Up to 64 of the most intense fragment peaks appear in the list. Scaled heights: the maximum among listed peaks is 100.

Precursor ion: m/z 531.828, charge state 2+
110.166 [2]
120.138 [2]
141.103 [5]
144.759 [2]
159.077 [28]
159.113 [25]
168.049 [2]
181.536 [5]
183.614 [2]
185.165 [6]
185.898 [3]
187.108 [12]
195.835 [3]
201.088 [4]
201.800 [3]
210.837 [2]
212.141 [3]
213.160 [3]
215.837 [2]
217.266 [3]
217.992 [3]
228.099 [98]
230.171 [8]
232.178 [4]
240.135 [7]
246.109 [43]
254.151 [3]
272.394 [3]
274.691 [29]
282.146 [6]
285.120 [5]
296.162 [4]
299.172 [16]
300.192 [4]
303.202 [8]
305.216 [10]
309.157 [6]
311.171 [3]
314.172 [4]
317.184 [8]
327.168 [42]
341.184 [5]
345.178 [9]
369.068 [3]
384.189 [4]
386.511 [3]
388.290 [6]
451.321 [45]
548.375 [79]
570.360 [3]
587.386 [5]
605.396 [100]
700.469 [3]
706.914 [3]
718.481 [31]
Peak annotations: 159.08 is b2 | 159.11 is int(SV-CO) | 185.17 is int(VL-CO) | 187.11 is int(SV) | 213.16 is int(VL) | 228.10 is b3-H2O | 246.11 is b3 | 300.19 is int(SVL) | 305.22 is cleaved tag | 317.18 is a4 | 327.17 is b4-H2O | 345.18 is b4 | 451.32 is y1 | 548.38 is y2 | 587.39 is y3-H2O | 605.40 is y3 | 700.47 is y4-H2O | 718.48 is y4
Peptide call: SASVLGPK(tmtpro)
Est. probability: 99%
Modifications: a TMTpro tag on K8
Chemical formula: C41[13C]7H84N10[15N]2O14
Calculated mass: 1061.6405 Da
Bond coverage: 6 of 7
From protein: Voltage-dependent P/Q-type calcium channel subunit alpha-1A (Cacna1a, P97445)
Location: 2076-2083
Observed mass: 1061.641 Da
Residues the ladder does not order: S1-A2

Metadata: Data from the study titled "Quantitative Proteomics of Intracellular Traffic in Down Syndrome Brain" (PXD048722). The sample is from Mus musculus. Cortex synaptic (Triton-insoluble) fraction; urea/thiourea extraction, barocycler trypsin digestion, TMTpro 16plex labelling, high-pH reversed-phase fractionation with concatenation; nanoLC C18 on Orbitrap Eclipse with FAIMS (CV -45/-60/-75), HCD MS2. Recorded for this sample: strain: Ts65Dn x B6C3F1 offspring; material: cerebral cortex synaptic fraction; extract: Triton-insoluble synaptic fraction. The proteins had been digested by trypsin.